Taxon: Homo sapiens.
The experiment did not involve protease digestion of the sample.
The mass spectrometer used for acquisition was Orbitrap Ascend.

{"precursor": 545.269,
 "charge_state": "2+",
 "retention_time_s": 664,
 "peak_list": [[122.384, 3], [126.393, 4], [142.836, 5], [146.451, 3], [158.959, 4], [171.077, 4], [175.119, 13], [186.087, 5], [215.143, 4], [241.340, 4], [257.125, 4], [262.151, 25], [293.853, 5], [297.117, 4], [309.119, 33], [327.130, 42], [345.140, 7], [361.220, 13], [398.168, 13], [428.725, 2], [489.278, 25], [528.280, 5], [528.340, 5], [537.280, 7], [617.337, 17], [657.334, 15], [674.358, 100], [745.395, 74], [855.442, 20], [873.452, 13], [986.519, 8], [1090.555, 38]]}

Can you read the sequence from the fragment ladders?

For the precursor at m/z 545.269 in charge state 2+, the neutral mass is 1088.523 Da.

Stepping through the y ions from the C-terminus, beginning from water plus a proton (19.018):
y1 175.119: +156.101 = R
y2 262.151: +87.032 = S
y3 361.220: +99.069 = V
y4 489.278: +128.058 = Q
y5 617.337: +128.059 = Q
y6 674.358: +57.021 = G
y7 745.395: +71.037 = A
y8 873.452: +128.057 = Q
MH+ minus the last y ion: 216.08 = perhaps C + L/I, or D + T, or E + S (order unknown)

From these steps alone: [216.08 Da]QAGQQVSR.

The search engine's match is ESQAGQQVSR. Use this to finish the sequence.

Gap 216.08 -> ES (216.075)
The peptide's calculated mass is 1088.521 Da.

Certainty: confident
Peak identities:
* 175.119 = y1
* 186.087 = internal-GQ
* 257.125 = internal-QQ
* 262.151 = y2
* 327.130 = b3-H2O
* 345.140 = b3
* 361.220 = y3
* 398.168 = b4-H2O
* 489.278 = y4
* 617.337 = y5
* 657.334 = y6-NH3
* 674.358 = y6
* 745.395 = y7
* 855.442 = y8-H2O
* 873.452 = y8